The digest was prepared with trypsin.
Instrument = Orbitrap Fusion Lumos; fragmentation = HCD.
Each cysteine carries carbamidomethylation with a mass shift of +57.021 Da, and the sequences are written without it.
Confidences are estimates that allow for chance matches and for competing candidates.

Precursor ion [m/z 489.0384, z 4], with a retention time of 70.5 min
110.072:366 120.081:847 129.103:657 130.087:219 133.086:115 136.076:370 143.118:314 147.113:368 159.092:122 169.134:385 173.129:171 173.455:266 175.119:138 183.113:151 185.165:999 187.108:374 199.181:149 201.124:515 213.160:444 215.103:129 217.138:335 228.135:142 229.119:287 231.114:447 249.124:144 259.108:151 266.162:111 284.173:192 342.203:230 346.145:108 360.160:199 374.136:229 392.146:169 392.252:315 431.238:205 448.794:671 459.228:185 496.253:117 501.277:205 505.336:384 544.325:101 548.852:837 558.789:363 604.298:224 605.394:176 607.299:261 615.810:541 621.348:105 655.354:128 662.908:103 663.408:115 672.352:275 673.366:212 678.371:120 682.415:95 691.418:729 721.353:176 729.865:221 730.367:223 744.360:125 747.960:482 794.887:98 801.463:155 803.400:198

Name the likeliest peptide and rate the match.
LMDVIGDLSLIGRPIKGR
Posterior probability: 0.99

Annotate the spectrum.
175.119 -> y1; 392.252 -> y7 2+; 448.794 -> y8 2+; 505.336 -> y9 2+; 548.852 -> y10 2+; 605.394 -> y11 2+; 662.908 -> y12 2+; 691.418 -> y13 2+; 747.960 -> y14 2+; 360.160 -> b3; 459.228 -> b4; 744.360 -> b7; 682.415 -> y13-H2O 2+; 217.138 -> a2; 346.145 -> int. MDV; 663.408 -> y12 2+ isotope

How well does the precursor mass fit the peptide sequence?
Using the theoretical m/z of 489.0383, one obtains an error of +0.2 ppm.

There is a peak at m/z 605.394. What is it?
m/z: 605.394 | Ion: y11 2+ | Description: the last 11 residues (LSLIGRPIKGR), charge 2+

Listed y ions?
y1, y7, y8, y9, y10, y11, y12, y13 and y14.